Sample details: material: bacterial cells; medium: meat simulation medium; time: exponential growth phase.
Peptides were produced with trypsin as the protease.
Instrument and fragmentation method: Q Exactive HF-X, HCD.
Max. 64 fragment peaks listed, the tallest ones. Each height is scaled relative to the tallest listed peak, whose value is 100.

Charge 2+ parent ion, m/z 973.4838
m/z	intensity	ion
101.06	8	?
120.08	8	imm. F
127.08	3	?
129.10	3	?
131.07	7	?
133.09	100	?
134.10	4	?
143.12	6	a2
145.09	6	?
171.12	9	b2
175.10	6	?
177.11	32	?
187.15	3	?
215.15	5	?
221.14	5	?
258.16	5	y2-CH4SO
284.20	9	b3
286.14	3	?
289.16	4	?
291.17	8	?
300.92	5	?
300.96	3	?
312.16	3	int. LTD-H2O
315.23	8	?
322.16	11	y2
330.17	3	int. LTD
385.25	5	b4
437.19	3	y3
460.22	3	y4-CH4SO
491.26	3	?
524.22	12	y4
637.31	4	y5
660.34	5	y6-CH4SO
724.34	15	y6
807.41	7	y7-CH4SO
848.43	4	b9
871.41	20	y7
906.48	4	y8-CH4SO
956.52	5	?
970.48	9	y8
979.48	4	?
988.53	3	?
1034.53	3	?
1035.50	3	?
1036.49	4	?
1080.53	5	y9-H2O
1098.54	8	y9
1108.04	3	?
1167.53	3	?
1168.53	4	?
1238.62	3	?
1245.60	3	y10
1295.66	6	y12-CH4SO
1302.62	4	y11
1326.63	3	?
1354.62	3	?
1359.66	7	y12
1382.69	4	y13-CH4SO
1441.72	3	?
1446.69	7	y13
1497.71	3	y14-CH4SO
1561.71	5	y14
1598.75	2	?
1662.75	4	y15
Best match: GILTDSGGFQVFSLSDM[+15.9949]R
Confidence: 99%
Modified residues: oxidation on M17
Molecular formula: C84H132N22O29S
Calculated mass: 1944.9251 Da
Intensity explained: 43%
Bond coverage: 15 of 17
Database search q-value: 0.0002
Precursor neutral mass: 1944.953 Da